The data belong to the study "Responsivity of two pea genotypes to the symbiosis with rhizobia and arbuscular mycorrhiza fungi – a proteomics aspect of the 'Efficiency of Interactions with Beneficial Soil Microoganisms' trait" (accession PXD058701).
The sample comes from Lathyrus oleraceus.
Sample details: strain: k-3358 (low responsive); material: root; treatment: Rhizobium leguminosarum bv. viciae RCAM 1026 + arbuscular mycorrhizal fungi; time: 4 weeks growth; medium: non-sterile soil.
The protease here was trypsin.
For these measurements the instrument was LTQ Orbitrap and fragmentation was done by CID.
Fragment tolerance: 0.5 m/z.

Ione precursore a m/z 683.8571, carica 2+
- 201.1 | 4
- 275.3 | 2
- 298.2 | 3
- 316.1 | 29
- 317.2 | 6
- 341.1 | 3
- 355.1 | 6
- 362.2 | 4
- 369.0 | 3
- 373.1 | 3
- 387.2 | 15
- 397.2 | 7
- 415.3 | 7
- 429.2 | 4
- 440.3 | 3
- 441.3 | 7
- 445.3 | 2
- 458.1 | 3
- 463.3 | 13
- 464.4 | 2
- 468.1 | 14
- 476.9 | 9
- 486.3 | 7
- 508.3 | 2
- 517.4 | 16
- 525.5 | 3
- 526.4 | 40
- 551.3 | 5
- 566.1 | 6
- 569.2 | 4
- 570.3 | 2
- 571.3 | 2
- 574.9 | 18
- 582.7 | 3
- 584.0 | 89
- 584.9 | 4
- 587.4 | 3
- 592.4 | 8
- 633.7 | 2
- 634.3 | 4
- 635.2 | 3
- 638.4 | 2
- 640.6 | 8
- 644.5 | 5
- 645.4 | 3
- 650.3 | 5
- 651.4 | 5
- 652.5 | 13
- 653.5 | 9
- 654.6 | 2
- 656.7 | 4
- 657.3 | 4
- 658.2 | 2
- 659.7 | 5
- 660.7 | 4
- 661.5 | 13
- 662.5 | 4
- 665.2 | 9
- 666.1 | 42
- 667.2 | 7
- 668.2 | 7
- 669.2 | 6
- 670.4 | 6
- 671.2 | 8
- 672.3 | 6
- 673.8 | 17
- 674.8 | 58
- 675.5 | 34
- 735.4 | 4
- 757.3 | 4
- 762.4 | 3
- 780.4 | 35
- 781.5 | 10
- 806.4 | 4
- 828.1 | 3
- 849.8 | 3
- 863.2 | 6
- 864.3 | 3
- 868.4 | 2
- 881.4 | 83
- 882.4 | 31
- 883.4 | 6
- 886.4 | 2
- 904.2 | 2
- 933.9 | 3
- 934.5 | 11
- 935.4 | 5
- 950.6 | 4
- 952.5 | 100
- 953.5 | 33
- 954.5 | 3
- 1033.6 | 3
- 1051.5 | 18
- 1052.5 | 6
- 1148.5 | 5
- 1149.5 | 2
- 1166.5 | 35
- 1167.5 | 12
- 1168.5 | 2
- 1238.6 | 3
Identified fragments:
275.3 → y2 +KK
362.2 → y3 +S
463.3 → y4 +T
592.4 → y5 +E
780.4 → y7 +TS
881.4 → y8 +T
952.5 → y9 +A
476.9 → y9(2+)
1051.5 → y10 +V
526.4 → y10(2+)
1166.5 → y11 +D
584.0 → y11(2+)
201.1 → b2 +SI
316.1 → b3 +D
415.3 → b4 +V
486.3 → b5 +A
587.4 → b6 +T
445.3 → y4-H2O
762.4 → y7-H2O
934.5 → y9-H2O
1033.6 → y10-H2O
517.4 → y10-H2O(2+)
574.9 → y11-H2O(2+)
298.2 → b3-H2O
397.2 → b4-H2O
468.1 → b5-H2O
569.2 → b6-H2O
757.3 → b8-H2O
886.4 → b9-H2O
387.2 → a4
674.8 → precursor-H2O(2+)
464.4 → y4+i
781.5 → y7+i
882.4 → y8+i
953.5 → y9+i
1052.5 → y10+i
1167.5 → y11+i
What it could be:
1. SIDVATTSETSKK (99%)
Elemental formula: C56H99N15O24 | Precursor error: +0.7 ppm | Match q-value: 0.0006 | Organism: Pisum sativum | Neutral mass: 1365.700 Da